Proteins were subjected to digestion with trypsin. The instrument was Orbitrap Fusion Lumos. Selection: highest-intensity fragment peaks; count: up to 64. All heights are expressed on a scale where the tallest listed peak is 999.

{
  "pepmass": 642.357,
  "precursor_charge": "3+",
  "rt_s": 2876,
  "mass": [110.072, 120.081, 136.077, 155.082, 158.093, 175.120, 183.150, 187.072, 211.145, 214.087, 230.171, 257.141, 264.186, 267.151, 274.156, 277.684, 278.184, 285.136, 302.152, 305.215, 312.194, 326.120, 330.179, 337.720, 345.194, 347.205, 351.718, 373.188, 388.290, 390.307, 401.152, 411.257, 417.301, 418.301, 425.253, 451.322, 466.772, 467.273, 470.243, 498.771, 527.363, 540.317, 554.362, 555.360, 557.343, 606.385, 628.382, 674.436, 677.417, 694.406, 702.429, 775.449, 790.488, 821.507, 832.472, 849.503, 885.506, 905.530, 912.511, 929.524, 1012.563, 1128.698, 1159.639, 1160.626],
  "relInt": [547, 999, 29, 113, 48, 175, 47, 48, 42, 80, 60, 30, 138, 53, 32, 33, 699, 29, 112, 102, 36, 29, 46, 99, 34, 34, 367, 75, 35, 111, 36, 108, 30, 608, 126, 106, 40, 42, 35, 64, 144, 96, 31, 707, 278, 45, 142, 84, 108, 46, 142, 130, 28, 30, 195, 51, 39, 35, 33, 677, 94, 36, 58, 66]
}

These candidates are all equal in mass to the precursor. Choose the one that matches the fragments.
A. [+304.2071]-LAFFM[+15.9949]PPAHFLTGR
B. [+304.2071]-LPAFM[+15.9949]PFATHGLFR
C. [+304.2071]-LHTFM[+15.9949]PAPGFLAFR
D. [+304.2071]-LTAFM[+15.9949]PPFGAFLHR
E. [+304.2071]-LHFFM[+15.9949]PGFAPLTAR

Choose E, [+304.2071]-LHFFM[+15.9949]PGFAPLTAR. Matched fragment ions of the b and y series: 2 for A, 2 for B, 4 for C, 2 for D and 15 for E.

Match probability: 99%
Identified fragments:
- H immonium, 110.072
- F immonium, 120.081
- internal-PG, 155.082
- y1-NH3+, 158.093
- y1+, 175.120
- internal-PL-CO, 183.150
- internal-PL, 211.145
- internal-HF-CO, 257.141
- b2++, 278.184
- internal-HF, 285.136
- internal-PGF, 302.152
- cleaved tag, 305.215
- internal-PLT, 312.194
- y3-NH3+, 330.179
- y3+, 347.205
- b3++, 351.718
- internal-PGFA, 373.188
- a1+, 390.307
- b1+, 418.301
- b4++, 425.253
- internal-PGFAP, 470.243
- b5++, 498.771
- a2+, 527.363
- y5-NH3+, 540.317
- b2+, 555.360
- y5+, 557.343
- y6+, 628.382
- a3+, 674.436
- b3+, 702.429
- y7+, 775.449
- a4+, 821.507
- y8+, 832.472
- b4+, 849.503
- y9+, 929.524
- y10-CH4SO+, 1012.563
- y11-CH4SO+, 1159.639